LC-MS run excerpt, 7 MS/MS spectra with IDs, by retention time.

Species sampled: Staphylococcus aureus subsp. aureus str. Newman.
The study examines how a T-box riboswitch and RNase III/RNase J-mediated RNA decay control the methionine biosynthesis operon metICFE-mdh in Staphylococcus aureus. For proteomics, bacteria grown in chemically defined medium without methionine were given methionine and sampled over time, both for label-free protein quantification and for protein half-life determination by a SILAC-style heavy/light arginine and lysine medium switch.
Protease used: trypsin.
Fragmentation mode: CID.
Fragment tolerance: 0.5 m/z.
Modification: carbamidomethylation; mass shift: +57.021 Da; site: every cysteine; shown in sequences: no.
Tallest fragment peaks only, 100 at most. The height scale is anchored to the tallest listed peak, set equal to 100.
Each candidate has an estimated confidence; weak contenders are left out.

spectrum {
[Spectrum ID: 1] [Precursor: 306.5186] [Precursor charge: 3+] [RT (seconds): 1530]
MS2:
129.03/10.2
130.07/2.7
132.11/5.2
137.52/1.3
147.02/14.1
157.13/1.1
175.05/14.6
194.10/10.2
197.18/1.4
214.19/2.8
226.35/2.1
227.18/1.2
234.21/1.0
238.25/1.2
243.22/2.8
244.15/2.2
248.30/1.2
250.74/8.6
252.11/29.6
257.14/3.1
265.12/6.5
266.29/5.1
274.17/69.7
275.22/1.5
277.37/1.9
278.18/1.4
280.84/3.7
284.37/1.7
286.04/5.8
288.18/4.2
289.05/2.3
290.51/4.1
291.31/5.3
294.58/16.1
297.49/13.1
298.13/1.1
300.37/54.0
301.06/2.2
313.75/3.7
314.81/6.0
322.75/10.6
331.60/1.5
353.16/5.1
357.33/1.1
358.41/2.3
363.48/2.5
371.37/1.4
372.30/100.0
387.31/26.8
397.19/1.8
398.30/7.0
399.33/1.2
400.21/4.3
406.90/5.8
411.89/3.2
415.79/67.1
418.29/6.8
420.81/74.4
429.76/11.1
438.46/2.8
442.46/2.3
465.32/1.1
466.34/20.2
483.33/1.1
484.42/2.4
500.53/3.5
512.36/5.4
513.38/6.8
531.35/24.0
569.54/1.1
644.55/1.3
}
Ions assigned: 274.17 y2+, 387.31 y3+, 194.10 y3++, 250.74 y4++, 314.81 y5++, 415.79 y7++, 418.29 b4+, 531.35 b5+, 322.75 b6++, 400.21 b4-H2O+, 147.02 a2+, 175.05 b2+ or y1+, 372.30 y6++ or b7++
Candidate: SSDKLIVR
Estimated confidence: 99%
Competing matches: n/a
PTMs: none
Elemental formula: C39H72N12O13
Precursor error: -0.2 ppm
Explained intensity: 50%
Bond coverage: 5 of 7
Protein: Large ribosomal subunit protein uL2 (rplB, A6QJ89)

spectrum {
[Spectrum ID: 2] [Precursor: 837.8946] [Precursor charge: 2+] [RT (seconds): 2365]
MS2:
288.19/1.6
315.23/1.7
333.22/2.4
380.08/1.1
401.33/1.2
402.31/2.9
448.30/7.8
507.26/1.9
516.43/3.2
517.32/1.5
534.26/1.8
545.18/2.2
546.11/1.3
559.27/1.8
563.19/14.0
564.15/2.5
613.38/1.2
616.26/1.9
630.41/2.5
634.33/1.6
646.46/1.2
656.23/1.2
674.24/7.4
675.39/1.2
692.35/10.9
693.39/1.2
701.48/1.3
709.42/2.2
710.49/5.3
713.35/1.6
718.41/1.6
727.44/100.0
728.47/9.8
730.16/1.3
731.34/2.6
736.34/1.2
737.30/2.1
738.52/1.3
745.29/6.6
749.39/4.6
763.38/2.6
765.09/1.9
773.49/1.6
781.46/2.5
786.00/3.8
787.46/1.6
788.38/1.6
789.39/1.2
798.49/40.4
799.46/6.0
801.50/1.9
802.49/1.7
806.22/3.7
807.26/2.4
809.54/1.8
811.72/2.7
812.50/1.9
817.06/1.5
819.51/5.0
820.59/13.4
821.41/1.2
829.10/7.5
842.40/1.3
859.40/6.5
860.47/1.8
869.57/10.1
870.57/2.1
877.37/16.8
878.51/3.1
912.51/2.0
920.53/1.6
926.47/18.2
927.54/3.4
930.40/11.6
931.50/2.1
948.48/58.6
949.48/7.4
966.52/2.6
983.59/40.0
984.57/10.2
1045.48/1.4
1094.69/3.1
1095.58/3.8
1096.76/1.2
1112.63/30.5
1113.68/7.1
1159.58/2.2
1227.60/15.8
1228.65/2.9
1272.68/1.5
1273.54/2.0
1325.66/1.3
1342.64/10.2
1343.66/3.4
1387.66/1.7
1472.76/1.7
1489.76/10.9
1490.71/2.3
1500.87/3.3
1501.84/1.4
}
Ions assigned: 402.31 y3+, 516.43 y4+, 630.41 y5+, 727.44 y6+, 798.49 y7+, 869.57 y8+, 926.47 y9+, 983.59 y10+, 1112.63 y11+, 1227.60 y12+, 1342.64 y13+, 1489.76 y14+, 333.22 b3+, 448.30 b4+, 563.19 b5+, 692.35 b6+, 749.39 b7+, 877.37 b9+, 948.48 b10+, 1159.58 b12+, 1273.54 b13+, 1500.87 b15+, 709.42 y6-H2O+, 710.49 y6-NH3+, 781.46 y7-NH3+, 966.52 y10-NH3+, 1094.69 y11-H2O+, 1095.58 y11-NH3+, 545.18 b5-H2O+, 674.24 b6-H2O+, 731.34 b7-H2O+, 859.40 b9-H2O+, 930.40 b10-H2O+, 829.10 precursor-H2O++, 517.32 y4+ M+1, 564.15 b5+ M+1, 693.39 b6+ M+1, 728.47 y6+ M+1, 799.46 y7+ M+1, 870.57 y8+ M+1, 878.51 b9+ M+1, 927.54 y9+ M+1, 949.48 b10+ M+1, 984.57 y10+ M+1, 1096.76 y11-NH3+ M+1, 1113.68 y11+ M+1, 1228.65 y12+ M+1, 1343.66 y13+ M+1, 1490.71 y14+ M+1, 1501.84 b15+ M+1
Candidate: GKFDDEGGAAPNNNLR
Estimated confidence: 99%
Competing matches: n/a
PTMs: none
Elemental formula: C69H107N23O26
Precursor error: -0.7 ppm
Explained intensity: 83%
Bond coverage: 13 of 15
Protein: Uncharacterized protein (NWMN_1645, A0A0H3K8U0)

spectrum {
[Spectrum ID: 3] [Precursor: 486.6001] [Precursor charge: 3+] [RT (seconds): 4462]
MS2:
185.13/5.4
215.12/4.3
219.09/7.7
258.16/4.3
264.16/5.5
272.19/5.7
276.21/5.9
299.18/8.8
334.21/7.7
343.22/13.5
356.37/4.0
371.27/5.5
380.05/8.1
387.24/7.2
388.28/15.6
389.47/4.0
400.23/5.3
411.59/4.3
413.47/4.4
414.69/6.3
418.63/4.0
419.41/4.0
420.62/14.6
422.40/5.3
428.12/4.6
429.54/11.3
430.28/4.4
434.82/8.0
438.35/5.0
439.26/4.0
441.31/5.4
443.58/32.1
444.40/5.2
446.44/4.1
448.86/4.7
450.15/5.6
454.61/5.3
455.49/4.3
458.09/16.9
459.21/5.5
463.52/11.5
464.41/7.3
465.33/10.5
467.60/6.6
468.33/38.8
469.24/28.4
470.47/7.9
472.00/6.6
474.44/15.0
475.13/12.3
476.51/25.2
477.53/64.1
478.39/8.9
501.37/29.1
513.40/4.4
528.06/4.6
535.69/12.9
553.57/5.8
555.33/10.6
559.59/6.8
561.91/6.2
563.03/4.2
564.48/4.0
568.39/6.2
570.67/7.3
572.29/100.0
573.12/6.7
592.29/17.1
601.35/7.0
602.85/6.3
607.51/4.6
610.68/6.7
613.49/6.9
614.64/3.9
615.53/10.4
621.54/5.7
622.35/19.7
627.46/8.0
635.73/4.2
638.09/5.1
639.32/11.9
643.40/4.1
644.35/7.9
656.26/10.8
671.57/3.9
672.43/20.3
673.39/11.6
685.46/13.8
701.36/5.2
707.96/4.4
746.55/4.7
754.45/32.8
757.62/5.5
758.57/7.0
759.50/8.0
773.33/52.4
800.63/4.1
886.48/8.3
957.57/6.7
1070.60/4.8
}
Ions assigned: 388.28 y3+, 501.37 y4+, 572.29 y5+, 685.46 y6+, 465.33 y8++, 622.35 y11++, 215.12 b2+, 458.09 b4+, 644.35 b6+, 773.33 b7+, 886.48 b8+, 443.58 b8++, 1070.60 b10+, 535.69 b10++, 592.29 b11++, 656.26 b12++, 258.16 y2-NH3+, 371.27 y3-NH3+, 555.33 y5-NH3+, 434.82 b8-H2O++, 343.22 b3+ or y6++, 389.47 y3+ M+1, 459.21 b4+ M+1, 573.12 y5+ M+1
Candidate: DVKDADEIALIQK
Estimated confidence: 99%
Competing matches: n/a
PTMs: none
Elemental formula: C63H108N16O23
Precursor error: +0.8 ppm
Explained intensity: 39%
Bond coverage: 10 of 12
Protein: Proline dipeptidase (NWMN_1434, A0A0H3KCW8)

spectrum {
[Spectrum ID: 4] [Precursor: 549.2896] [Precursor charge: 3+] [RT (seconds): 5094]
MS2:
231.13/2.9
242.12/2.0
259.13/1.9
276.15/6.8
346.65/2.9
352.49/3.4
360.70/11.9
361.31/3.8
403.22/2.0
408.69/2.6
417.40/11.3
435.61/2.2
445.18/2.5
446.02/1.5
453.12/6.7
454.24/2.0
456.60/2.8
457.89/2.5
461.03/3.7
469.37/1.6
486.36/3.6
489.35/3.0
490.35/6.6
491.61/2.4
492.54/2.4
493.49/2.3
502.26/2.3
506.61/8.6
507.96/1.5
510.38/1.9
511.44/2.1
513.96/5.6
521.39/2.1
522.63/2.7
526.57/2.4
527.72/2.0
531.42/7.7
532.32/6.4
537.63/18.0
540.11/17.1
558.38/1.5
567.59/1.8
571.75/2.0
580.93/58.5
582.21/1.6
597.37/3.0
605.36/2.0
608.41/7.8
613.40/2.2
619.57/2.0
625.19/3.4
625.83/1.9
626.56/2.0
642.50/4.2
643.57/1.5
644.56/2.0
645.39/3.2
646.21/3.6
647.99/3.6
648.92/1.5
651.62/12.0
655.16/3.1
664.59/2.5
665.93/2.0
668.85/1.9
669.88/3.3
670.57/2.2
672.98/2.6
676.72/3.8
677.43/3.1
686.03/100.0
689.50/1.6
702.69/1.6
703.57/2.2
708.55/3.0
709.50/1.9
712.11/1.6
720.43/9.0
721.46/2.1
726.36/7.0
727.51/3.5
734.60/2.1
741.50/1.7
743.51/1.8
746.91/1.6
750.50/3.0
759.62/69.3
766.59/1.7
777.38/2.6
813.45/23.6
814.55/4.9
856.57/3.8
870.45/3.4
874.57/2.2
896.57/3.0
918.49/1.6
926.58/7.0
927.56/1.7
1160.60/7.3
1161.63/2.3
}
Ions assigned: 453.12 y3+, 625.19 y5+, 726.36 y6+, 813.45 y7+, 926.58 y8+, 1160.60 y10+, 580.93 y10++, 686.03 y12++, 759.62 y13++, 506.61 y13+++, 276.15 b2+, 486.36 b4+, 720.43 b6+, 360.70 b6++, 417.40 b7++, 511.44 b9++, 540.11 b10++, 597.37 b11++, 454.24 y3+ M+1, 721.46 b6+ M+1, 727.51 y6+ M+1, 814.55 y7+ M+1, 927.56 y8+ M+1, 1161.63 y10+ M+1
Candidate: KFPIPHISTGDMFR
Estimated confidence: 99%
Competing matches: n/a
PTMs: none
Elemental formula: C76H116N20O19S
Precursor error: +1.4 ppm
Explained intensity: 62%
Bond coverage: 9 of 13
Protein: Adenylate kinase (adk, P65201)

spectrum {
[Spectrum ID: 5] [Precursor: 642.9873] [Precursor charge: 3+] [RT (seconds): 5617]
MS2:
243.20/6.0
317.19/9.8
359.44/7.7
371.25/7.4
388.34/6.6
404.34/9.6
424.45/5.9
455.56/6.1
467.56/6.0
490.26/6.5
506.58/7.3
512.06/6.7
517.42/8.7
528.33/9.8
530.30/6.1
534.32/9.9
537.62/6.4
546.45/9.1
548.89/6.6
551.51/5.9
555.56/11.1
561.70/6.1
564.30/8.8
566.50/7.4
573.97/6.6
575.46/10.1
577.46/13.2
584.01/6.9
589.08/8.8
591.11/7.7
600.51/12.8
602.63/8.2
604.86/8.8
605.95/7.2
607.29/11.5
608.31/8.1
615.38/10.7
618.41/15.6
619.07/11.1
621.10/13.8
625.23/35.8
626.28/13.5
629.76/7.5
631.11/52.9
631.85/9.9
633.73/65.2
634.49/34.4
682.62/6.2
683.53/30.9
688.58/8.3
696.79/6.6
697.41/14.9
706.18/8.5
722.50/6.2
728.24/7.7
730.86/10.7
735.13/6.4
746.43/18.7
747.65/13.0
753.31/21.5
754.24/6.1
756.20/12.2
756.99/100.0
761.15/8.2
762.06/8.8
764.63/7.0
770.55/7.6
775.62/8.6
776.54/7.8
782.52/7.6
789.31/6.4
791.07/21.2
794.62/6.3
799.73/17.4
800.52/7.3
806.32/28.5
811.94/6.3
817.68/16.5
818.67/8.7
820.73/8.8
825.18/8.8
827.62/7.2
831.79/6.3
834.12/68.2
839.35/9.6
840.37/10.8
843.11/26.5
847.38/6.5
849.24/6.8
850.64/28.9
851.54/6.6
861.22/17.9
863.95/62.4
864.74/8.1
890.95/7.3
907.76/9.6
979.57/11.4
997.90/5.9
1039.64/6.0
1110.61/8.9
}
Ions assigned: 404.34 y4+, 517.42 y5+, 618.41 y6+, 746.43 y7+, 817.68 y8+, 697.41 y13++, 843.11 y16++, 907.76 y17++, 243.20 b2+, 371.25 b4+, 534.32 b5+, 979.57 b9+, 490.26 b9++, 1110.61 b10+, 706.18 b13++, 791.07 b15++, 890.95 b17++, 834.12 y16-H2O++, 818.67 y8+ M+1
Candidate: IEAGYTQDTMAQTIGLSK
Estimated confidence: 99%
Competing matches: n/a
PTMs: none
Elemental formula: C82H135N21O30S
Precursor error: -0.2 ppm
Explained intensity: 21%
Bond coverage: 12 of 17
Protein: Uncharacterized protein (NWMN_1739, A0A0H3KDJ8)

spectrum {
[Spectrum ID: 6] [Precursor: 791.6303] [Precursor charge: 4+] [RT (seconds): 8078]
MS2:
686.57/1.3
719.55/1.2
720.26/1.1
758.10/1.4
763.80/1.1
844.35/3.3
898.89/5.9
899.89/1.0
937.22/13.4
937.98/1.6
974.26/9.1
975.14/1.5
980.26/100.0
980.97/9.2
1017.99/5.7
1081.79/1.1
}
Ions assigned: 844.35 y22+++, 980.26 y25+++, 974.26 y25-NH3+++ or y25-H2O+++
Candidate: LIEDYMQDVKGDENFIADGLSFEQMKK
Estimated confidence: 90%
Competing matches: n/a
PTMs: none
Elemental formula: C139H215N33O47S2
Precursor error: +1.0 ppm
Explained intensity: 71%
Bond coverage: 2 of 26
Protein: Glycine--tRNA ligase (glyQS, A6QHA8)

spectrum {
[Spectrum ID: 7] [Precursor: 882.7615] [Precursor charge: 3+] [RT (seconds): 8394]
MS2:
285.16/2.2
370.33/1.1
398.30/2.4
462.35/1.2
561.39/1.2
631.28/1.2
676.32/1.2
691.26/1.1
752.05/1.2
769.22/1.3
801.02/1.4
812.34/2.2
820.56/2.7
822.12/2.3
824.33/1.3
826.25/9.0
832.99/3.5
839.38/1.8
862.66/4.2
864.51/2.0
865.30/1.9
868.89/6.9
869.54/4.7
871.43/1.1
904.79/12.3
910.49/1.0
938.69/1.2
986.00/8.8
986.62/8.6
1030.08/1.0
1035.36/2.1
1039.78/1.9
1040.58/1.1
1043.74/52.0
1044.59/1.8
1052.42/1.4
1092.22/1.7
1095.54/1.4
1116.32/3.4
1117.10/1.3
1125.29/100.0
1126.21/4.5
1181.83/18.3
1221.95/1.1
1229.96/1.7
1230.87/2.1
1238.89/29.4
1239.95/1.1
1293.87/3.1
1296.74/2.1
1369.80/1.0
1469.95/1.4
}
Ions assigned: 812.34 y13++, 868.89 y14++, 904.79 y15++, 986.00 y16++, 1043.74 y17++, 1125.29 y18++, 1181.83 y19++, 1238.89 y20++, 826.25 y20+++, 285.16 b3+, 398.30 b4+
Candidate: AVNLYDYANQLEQALRESEEYK
Estimated confidence: 90%
Competing matches: n/a
PTMs: none
Elemental formula: C116H176N30O41
Precursor error: +0.7 ppm
Explained intensity: 75%
Bond coverage: 8 of 21
Protein: UPF0342 protein NWMN_1737 (NWMN_1737, A6QI27)